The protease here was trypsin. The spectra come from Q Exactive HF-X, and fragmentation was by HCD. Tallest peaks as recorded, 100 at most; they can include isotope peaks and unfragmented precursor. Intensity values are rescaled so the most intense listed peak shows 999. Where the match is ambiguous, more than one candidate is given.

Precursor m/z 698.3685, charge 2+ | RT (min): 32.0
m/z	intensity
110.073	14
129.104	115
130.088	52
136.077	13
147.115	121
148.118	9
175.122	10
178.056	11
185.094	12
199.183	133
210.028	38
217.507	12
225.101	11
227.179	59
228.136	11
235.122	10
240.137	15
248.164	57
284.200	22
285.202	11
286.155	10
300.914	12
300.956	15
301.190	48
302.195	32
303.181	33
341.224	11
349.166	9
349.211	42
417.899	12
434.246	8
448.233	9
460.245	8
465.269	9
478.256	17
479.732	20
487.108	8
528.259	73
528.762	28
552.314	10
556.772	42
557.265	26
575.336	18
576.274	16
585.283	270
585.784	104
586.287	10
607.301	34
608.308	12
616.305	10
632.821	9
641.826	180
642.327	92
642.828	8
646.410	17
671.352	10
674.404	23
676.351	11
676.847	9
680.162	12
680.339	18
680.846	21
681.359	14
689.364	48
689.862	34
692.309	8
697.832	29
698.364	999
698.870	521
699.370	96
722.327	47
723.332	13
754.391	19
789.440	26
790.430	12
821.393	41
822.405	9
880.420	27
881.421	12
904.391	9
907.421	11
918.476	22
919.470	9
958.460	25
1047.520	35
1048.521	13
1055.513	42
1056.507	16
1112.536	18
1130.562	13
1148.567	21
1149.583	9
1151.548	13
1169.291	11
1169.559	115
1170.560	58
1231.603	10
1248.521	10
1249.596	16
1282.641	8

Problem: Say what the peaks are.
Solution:
- Imm-H, 110.073
- y1-H2O, 129.104
- y1-NH3, 130.088
- y1, 147.115
- y1 13C, 148.118
- a2, 199.183
- b2, 227.179
- int(LGG), 228.136
- int(PH), 235.122
- y2, 248.164
- b3, 284.200
- b4, 341.224
- int(GGPH), 349.166
- y3, 349.211
- y4-H2O, 460.245
- y4, 478.256
- y8++, 479.732
- y9++, 528.259
- y9++ 13C, 528.762
- y10++, 556.772
- b6, 575.336
- y11-H2O++, 576.274
- y11++, 585.283
- y11++ 13C, 585.784
- y11++ 13C2, 586.287
- y5, 607.301
- y5 13C, 608.308
- b12-H2O++, 616.305
- y12-H2O++, 632.821
- y12++, 641.826
- y12++ 13C, 642.327
- y12++ 13C2, 642.828
- a7, 646.410
- b7, 674.404
- precursor-H2O++, 689.364
- precursor-H2O++ 13C, 689.862
- precursor++, 698.364
- precursor++ 13C, 698.870
- precursor++ 13C2, 699.370
- y6, 722.327
- y6 13C, 723.332
- b8, 789.440
- y7, 821.393
- b9, 918.476
- y8, 958.460
- b10, 1047.520
- b10 13C, 1048.521
- y9, 1055.513
- y10, 1112.536
- b11-H2O, 1130.562
- b11, 1148.567
- y11-H2O, 1151.548
- y11, 1169.559
- y11 13C, 1170.560
- b12-H2O, 1231.603
- y12, 1282.641

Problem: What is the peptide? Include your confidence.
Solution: ILGGPHVDEETTK (almost certain)

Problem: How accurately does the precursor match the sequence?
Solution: Calc. m/z 698.3594, error +13.1 ppm.